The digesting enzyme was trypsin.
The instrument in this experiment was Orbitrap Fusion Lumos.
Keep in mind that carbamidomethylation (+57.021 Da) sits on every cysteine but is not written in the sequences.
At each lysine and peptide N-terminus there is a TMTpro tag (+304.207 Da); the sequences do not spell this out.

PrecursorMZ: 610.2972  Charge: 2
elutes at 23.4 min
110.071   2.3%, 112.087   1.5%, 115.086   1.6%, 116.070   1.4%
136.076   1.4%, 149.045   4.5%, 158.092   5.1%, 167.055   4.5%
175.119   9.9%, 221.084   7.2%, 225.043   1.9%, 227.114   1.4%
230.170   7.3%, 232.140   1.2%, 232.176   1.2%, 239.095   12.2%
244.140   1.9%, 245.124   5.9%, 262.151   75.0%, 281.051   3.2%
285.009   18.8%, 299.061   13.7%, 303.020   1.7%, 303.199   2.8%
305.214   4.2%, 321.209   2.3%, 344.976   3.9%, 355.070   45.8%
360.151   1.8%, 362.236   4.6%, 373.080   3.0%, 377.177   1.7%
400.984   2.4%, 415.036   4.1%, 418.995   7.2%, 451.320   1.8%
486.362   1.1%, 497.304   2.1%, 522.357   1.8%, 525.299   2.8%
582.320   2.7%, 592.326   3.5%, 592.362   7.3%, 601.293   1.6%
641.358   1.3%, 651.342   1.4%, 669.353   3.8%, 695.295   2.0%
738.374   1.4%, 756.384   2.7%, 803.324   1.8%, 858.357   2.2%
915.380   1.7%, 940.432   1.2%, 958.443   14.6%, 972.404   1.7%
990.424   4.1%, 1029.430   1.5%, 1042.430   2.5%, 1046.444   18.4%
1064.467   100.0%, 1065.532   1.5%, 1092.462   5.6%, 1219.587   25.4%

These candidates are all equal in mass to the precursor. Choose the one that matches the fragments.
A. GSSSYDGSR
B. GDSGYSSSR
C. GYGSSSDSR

(C)
Series b and y, matched ions: 5 for A, 5 for B and 11 for C.

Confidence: 0.99
Interpreted peaks: 262.15 y2; 1219.59 prec; 958.44 b7; 175.12 y1; 245.12 y2-NH3; 158.09 y1-NH3; 362.24 b1; 305.21 whole tag; 669.35 b4; 525.30 b2; 582.32 b3; 756.38 b5; 858.36 y8; 497.30 a2; 695.30 y7; 244.14 y2-H2O; 360.15 y3-NH3; 377.18 y3; 601.29 prec-H2O^2+; 112.09 immonium R-NH3; 136.08 immonium Y; 651.34 b4-H2O; 738.37 b5-H2O; 641.36 a4; 940.43 b7-H2O